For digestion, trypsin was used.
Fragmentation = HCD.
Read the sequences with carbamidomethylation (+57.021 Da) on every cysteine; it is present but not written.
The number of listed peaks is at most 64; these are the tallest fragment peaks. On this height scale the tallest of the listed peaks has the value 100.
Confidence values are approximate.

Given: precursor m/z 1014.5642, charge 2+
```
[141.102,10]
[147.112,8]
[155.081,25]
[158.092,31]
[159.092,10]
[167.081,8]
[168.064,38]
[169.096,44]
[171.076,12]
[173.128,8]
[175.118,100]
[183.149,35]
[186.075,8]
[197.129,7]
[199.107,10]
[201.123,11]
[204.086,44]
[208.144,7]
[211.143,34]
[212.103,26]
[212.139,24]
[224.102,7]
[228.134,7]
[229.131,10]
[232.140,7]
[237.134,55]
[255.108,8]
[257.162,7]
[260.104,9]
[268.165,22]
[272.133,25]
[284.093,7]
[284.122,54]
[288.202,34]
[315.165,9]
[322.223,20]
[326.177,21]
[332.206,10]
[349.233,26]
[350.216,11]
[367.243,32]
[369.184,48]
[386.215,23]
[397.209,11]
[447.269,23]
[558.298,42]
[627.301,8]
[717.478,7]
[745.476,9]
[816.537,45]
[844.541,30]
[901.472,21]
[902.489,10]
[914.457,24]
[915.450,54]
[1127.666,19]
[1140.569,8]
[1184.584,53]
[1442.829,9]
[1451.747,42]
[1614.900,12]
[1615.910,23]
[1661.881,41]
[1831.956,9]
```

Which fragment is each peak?
y1+ +R = 175.118, y3+ +PN = 386.215, y5+ +AT = 558.298, y8+ +LTE = 901.472, y11+ +PGE = 1184.584, y14+ +PAV = 1451.747, y16+ +PL = 1661.881, b2+ +LP = 211.143, b3+ +R = 367.243, b7+ = 745.476, b8+ +V = 844.541, b11+ +PGE = 1127.666, y1-NH3+ = 158.092, y2-NH3+ = 272.133, y3-NH3+ = 369.184, b3-H2O+ = 349.233, b3-NH3+ = 350.216, b4-NH3+ = 447.269, a2+ = 183.149, a7+ = 717.478, internal-PA-CO = 141.102, internal-PG = 155.081, internal-PA = 169.096, internal-VP = 197.129, internal-TP = 199.107, internal-PN = 212.103, internal-PAV = 268.165, internal-PGE = 284.122, internal-PGEL = 397.209, internal-PGELTE = 627.301

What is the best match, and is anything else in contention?
LPRPLPAVPGELTEATPNR - 0.99

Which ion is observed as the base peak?
The identity of the m/z 175.118 peak is y1+: the last residue (R), charge 1+.

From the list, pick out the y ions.
y1, y3, y5, y8, y11, y14 and y16.

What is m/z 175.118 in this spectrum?
The peak at m/z 175.118 comes from y1+, that is, the last residue (R), charge 1+.

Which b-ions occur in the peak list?
b2, b3, b7, b8 and b11.